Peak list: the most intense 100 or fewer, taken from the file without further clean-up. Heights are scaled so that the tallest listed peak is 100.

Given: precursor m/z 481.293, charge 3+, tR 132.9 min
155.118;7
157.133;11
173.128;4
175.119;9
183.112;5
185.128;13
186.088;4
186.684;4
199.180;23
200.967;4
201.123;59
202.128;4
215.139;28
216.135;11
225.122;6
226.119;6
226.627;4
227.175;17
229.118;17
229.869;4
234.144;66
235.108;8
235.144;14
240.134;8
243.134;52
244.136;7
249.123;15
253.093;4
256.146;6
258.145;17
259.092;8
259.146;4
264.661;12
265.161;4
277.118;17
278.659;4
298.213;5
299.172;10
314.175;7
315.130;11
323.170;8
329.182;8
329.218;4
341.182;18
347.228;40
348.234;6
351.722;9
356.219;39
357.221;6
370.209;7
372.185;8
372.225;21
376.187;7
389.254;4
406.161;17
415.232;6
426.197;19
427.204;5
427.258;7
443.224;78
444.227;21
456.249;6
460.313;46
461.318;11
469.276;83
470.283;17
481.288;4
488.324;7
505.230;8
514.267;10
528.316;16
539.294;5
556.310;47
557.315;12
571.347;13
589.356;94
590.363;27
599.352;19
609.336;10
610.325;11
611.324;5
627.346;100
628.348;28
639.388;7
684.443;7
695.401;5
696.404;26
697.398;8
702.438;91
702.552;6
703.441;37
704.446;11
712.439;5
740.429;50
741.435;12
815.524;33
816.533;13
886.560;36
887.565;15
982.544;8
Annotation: 234.144 y2 +SK, 347.228 y3 +L, 460.313 y4 +L, 589.356 y5 +E, 702.438 y6 +L, 351.722 y6++, 815.524 y7 +L, 886.560 y8 +A, 258.145 b2 +KE, 372.185 b3 +N, 443.224 b4 +A, 556.310 b5 +I, 278.659 b5++, 627.346 b6 +A, 314.175 b6++, 740.429 b7 +L, 427.258 b8++ +L, 982.544 b9 +E, 216.135 y2-H2O, 329.218 y3-H2O, 571.347 y5-H2O, 240.134 b2-H2O, 426.197 b4-NH3, 609.336 b6-H2O, 610.325 b6-NH3, 415.232 a4, 528.316 a5, 599.352 a6, 712.439 a7, 481.288 prec+++, 157.133 int(AI-CO), 173.128 int(LS-CO), 183.112 int(LS-H2O), 185.128 int(AI), 186.088 int(NA), 199.180 int(LL-CO), 201.123 int(LS), 215.139 int(LE-CO), 225.122 int(LE-H2O), 227.175 int(LL), 243.134 int(LE), 298.213 int(IAL), 299.172 int(NAI), 315.130 int(ENA), 356.219 int(LLE), 370.209 int(NAIA), 202.128 int(LS) isotope, 244.136 int(LE) isotope, 259.146 b2 isotope, 348.234 y3 isotope, 357.221 int(LLE) isotope, 427.204 b4-NH3 isotope, 444.227 b4 isotope, 461.318 y4 isotope, 557.315 b5 isotope, 590.363 y5 isotope, 611.324 b6-NH3 isotope, 628.348 b6 isotope, 703.441 y6 isotope, 704.446 y6 2nd isotope, 741.435 b7 isotope, 816.533 y7 isotope, 887.565 y8 isotope
Candidates:
* KENAIALLELLSK - 0.99
Monoisotopic mass: 1440.8552 Da; Share of listed intensity explained: 77%; Cleavages seen: 10 of 12; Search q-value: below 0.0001; From protein: RNA ligase (aq_1106, O67191); Organism: Aquifex aeolicus; Observed mass: 1440.857 Da; Residues whose order the peaks leave open: K1-E2, S12-K13

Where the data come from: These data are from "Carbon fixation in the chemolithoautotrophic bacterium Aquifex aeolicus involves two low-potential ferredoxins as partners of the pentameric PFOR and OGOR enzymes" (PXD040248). The sample under study is from Aquifex aeolicus. Experimental condition: strain: VF5; material: cells; medium: SME mineral medium with thiosulfate under H2/CO2; time: late exponential phase; extract: total protein extract (5% SDS), S-Trap digestion. The sample was digested using trypsin. The mass spectrometer used was Q Exactive, with HCD as the fragmentation method.